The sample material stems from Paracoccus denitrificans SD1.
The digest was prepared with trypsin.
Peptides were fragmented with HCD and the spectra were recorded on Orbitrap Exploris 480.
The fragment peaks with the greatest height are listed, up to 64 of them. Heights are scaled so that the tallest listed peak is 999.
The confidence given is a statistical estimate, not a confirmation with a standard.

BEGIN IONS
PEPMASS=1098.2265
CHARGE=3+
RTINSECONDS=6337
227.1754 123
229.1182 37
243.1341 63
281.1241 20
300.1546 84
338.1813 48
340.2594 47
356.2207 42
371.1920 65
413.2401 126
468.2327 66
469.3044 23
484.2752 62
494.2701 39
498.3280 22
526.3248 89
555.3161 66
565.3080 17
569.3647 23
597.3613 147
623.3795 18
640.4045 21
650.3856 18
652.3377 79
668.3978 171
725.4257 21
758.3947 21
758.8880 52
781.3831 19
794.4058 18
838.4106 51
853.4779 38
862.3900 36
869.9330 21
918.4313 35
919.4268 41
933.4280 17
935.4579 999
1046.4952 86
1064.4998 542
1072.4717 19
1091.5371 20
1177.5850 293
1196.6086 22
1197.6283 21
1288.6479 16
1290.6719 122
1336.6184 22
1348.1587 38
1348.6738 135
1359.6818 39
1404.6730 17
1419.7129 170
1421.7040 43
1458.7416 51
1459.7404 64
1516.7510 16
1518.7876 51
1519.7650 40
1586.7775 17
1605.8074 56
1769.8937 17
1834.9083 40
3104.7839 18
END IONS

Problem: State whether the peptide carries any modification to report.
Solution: Negative.

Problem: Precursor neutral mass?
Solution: The neutral mass is 3291.658 Da, from (m/z − 1.00728) × 3.

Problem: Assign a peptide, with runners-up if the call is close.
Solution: GLELLAAGQDIDYVGATSVELIEPGESAGVYR [confident]

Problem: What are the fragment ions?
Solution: 227.1754 internal LL | 229.1182 internal DI | 243.1341 internal LE | 300.1546 b3 | 338.1813 y2 | 356.2207 internal LEL | 413.2401 b4 | 468.2327 y9^2+ | 469.3044 internal LELL | 494.2701 y4 | 498.3280 a5 | 526.3248 b5 | 565.3080 y5 | 569.3647 a6 | 597.3613 b6 | 640.4045 a7 | 650.3856 b7-18 | 652.3377 y6 | 668.3978 b7 | 725.4257 b8 | 781.3831 y7 | 794.4058 y15-18^2+ | 838.4106 y8 | 853.4779 b9 | 918.4313 y9-17 | 919.4268 y9-17 13C | 935.4579 y9 | 1046.4952 y10-18 | 1064.4998 y10 | 1177.5850 y11 | 1196.6086 b12 | 1290.6719 y12 | 1348.6738 y26^2+ | 1359.6818 b13 | 1419.7129 y13 | 1458.7416 b14 | 1459.7404 b14 13C | 1518.7876 y14 | 1605.8074 y15 | 1834.9083 y18

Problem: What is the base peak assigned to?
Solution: You are looking at y9 at m/z 935.4579, which corresponds to the last 9 residues (PGESAGVYR), charge 1+.